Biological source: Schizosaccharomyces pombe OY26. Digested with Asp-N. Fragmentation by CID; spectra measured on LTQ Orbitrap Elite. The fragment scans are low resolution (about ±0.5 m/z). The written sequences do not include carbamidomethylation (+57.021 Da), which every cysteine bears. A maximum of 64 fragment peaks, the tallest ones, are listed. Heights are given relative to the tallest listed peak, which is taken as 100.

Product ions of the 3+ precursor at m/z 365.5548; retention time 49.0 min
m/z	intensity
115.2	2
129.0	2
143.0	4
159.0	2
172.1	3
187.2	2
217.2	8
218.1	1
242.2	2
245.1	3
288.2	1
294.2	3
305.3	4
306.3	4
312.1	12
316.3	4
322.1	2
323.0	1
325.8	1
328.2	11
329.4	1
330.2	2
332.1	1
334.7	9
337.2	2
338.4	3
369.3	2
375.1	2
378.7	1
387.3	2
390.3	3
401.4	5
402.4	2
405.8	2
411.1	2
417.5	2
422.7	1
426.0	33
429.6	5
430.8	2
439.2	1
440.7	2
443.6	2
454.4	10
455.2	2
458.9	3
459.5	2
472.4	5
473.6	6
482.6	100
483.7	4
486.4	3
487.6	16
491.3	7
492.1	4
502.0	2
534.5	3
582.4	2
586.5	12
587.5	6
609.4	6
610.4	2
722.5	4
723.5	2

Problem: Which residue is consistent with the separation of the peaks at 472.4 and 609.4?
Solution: The separation is 137.0, consistent with histidine (H) at residue mass 137.1.

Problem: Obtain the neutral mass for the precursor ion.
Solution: Take the m/z, subtract 1.00728, multiply what remains by 3, and you get 1093.643 Da.

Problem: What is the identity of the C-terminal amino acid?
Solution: L/I, that is, leucine or isoleucine.

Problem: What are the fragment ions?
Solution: 217.2 is a2, 245.1 is b2, 305.3 is y5++, 312.1 is b5++, 316.3 is y3, 390.3 is b6++, 426.0 is y7++, 454.4 is y4-H2O, 472.4 is y4, 482.6 is y8++ or b8++, 486.4 is b4, 609.4 is y5, 610.4 is y5 13C, 722.5 is y6, 723.5 is y6 13C

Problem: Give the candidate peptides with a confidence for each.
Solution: MLKIHRPSI
Probability: 99%

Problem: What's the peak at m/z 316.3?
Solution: m/z 316.3 corresponds to y3, i.e. the last 3 residues (PSI), charge 1+.

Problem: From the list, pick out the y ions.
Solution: y3, y4, y5, y6 and y7.

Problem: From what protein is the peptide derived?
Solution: Putative fatty acid elongase 1 (SPAC1B2.03c, Q9UTF7), residues 8 to 16.